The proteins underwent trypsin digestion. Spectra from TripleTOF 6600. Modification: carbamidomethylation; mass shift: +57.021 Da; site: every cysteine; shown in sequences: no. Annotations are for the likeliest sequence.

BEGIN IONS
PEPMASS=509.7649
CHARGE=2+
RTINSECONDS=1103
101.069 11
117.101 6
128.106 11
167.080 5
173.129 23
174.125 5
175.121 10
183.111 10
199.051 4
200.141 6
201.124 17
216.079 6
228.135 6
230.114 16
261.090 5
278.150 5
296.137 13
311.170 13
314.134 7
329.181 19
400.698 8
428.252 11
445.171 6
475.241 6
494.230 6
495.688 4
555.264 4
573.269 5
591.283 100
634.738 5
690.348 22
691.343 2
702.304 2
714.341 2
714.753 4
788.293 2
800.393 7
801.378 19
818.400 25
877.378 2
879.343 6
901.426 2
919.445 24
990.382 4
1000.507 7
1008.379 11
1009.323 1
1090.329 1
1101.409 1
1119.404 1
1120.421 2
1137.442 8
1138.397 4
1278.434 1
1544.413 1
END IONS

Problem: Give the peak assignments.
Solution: 278.150: y2, 494.230: y4, 591.283: y5, 690.348: y6, 818.400: y7, 919.445: y8, 201.124: b2, 329.181: b3, 428.252: b4, 573.269: y5-H2O, 800.393: y7-H2O, 801.378: y7-NH3, 400.698: y7-H2O++, 183.111: b2-H2O, 311.170: b3-H2O, 173.129: a2, 200.141: int. QV-CO, 228.135: int. QV, 230.114: int. TQ, 261.090: int. EM, 314.134: int. PSE

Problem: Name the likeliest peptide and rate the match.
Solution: VTQVPSEMK (0.99)